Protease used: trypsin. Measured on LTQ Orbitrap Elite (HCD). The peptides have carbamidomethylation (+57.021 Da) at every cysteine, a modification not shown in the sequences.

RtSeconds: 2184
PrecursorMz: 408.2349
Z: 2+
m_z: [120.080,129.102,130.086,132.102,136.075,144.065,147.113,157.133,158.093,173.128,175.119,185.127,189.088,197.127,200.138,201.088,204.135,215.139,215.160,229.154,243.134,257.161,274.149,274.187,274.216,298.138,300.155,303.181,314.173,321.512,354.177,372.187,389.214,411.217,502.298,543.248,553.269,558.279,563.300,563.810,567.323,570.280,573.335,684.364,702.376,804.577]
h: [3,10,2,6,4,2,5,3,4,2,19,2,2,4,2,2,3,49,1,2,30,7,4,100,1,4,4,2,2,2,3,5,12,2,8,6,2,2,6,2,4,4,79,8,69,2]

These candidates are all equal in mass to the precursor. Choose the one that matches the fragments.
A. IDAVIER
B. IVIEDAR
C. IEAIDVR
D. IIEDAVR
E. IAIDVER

Option C.

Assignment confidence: 99%
Marked peaks:
mz,ion
157.133,internal AI-CO
158.093,y1-NH3
175.119,y1
185.127,internal AI
201.088,internal EA
215.139,a2
243.134,b2
257.161,y2-NH3
274.187,y2
300.155,internal AID
314.173,b3
372.187,y3-NH3
389.214,y3
502.298,y4
573.335,y5
684.364,y6-H2O
702.376,y6